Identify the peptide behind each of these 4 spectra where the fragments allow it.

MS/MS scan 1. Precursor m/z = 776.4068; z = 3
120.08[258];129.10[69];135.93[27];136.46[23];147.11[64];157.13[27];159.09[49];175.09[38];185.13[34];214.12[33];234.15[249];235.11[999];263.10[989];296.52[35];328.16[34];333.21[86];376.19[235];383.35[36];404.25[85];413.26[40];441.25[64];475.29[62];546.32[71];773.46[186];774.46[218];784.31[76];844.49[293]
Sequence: M(ox)GDQALSFLKDFLAGGIAAAVSK as its M+1 isotope [85%]
From protein: ADP/ATP translocase 1 (Slc25a4, P48962) | Residues whose order the peaks leave open: M1-L13, G15-I17
Assignments:
m/z 120.08: imm(F)
m/z 129.10: y1-H2O
m/z 147.11: y1
m/z 214.12: int. AAA
m/z 234.15: y2
m/z 333.21: y3
m/z 376.19: int. DFL
m/z 404.25: y4
m/z 475.29: y5
m/z 546.32: y6
m/z 773.46: y9
m/z 774.46: y9 13C
m/z 844.49: y10

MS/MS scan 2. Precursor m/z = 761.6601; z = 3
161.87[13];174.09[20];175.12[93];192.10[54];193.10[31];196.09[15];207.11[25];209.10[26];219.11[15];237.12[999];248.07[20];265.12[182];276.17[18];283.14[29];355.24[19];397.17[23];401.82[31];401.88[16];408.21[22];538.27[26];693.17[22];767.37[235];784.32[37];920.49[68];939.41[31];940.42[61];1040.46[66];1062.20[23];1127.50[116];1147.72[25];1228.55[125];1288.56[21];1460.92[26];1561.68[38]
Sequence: TYFSC(cam)TSAHTSTGDGTAM(diox)VTR [40%]
Assignments:
m/z 175.12: y1
m/z 209.10: int. AH
m/z 237.12: a2
m/z 248.07: int. SC(cam)
m/z 265.12: b2
m/z 276.17: y2
m/z 538.27: y4
m/z 767.37: y7
m/z 939.41: y9
m/z 1040.46: y10
m/z 1127.50: y11
m/z 1228.55: y12

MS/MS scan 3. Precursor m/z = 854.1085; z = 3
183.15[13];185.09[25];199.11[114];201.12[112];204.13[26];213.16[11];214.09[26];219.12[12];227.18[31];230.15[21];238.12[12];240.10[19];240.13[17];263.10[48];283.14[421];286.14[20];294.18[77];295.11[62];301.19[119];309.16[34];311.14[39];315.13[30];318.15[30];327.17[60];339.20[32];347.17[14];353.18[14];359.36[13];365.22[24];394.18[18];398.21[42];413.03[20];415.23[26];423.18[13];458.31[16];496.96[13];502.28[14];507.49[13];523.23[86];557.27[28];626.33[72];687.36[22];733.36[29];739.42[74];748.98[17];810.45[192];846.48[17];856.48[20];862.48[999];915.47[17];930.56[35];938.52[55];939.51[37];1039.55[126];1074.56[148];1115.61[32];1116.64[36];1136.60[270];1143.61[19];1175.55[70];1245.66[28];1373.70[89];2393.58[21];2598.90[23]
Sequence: FM(ox)VEPIQGEAGVIVPDPGYLTGVR [90%]
From protein: Ornithine aminotransferase, mitochondrial (Oat, P29758) | Residues whose order the peaks leave open: F1-M2, P5-I6, Q7-G11, V12-V14, P15-D16, P17-R24
Assignments:
m/z 295.11: b2
m/z 315.13: int. QGE
m/z 318.15: int. PGY
m/z 339.20: int. PIQ
m/z 394.18: b3
m/z 415.23: y4-NH3
m/z 523.23: b4
m/z 733.36: b6
m/z 862.48: y8
m/z 1074.56: y10
m/z 1175.55: b11

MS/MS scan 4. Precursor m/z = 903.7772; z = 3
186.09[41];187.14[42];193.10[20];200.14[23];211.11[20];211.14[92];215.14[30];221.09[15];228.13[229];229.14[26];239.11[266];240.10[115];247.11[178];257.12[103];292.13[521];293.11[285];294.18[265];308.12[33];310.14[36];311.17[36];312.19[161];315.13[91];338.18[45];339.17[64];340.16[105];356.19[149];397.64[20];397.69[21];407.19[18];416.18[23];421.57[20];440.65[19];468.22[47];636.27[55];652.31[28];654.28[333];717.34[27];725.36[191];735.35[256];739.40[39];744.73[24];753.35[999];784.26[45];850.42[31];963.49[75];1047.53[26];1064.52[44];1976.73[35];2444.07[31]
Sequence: THTQDAVPLTLGQEFSGYVQQVQY [90%]
From protein: Fumarate hydratase, mitochondrial (Fh, P97807) | Residues whose order the peaks leave open: T1-H2, L11-V22, Q23-Y24
Assignments:
m/z 186.09: int. GQ
m/z 187.14: int. LT-CO
m/z 193.10: int. GY-CO
m/z 200.14: int. VQ-CO
m/z 211.14: int. PL
m/z 215.14: int. LT
m/z 221.09: int. GY
m/z 228.13: int. VQ
m/z 239.11: b2
m/z 257.12: int. QQ
m/z 292.13: b5^2
m/z 293.11: y2-NH3
m/z 294.18: int. PLT-H2O
m/z 308.12: int. SGY
m/z 310.14: y2
m/z 312.19: int. PLT
m/z 315.13: int. QDA
m/z 340.16: b3
m/z 356.19: int. VQQ
m/z 407.19: int. SGYV
m/z 468.22: b4
m/z 636.27: b6-H2O
m/z 654.28: b6
m/z 725.36: a7
m/z 735.35: b7-H2O
m/z 753.35: b7
m/z 850.42: b8
m/z 963.49: b9
m/z 1047.53: b10-NH3
m/z 1064.52: b10

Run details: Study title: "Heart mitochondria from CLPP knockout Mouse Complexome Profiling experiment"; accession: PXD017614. Organism of origin: Mus musculus. Digestion enzyme: trypsin. The measurements were made on Q Exactive. Where isotope peaks gave a fragment's charge, it was converted to its singly charged m/z.